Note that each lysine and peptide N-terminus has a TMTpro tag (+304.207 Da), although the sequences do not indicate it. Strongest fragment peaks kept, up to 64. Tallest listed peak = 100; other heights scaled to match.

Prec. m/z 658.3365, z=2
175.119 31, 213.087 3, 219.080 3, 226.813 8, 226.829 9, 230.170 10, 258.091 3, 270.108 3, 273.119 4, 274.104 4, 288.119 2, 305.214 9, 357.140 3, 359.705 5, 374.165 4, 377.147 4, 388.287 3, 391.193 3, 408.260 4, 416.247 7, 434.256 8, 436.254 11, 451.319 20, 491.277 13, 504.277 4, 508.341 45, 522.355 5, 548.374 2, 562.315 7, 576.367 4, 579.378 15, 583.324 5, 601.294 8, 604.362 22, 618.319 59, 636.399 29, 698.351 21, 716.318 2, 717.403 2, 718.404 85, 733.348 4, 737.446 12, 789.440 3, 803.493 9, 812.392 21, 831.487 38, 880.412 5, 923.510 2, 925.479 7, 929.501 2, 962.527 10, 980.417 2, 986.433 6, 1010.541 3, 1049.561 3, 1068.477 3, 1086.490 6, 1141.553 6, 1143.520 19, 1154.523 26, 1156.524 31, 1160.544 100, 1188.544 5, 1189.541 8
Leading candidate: MFDNLTDR - confident, 99%
Monoisotopic mass: 1314.6563 Da
Fragment matches: 175.12 (y1), 273.12 (y2-NH3), 305.21 (whole tag), 374.17 (y3-NH3), 377.15 (internal FDN), 391.19 (y3), 408.26 (a1), 436.25 (b1), 504.28 (y4), 583.32 (b2), 601.29 (y5-NH3), 618.32 (y5), 698.35 (b3), 716.32 (y6-NH3), 733.35 (y6), 812.39 (b4), 880.41 (y7), 925.48 (b5), 1141.55 (b7)

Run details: Proteins were subjected to digestion with trypsin. The instrument in this experiment was Orbitrap Fusion Lumos.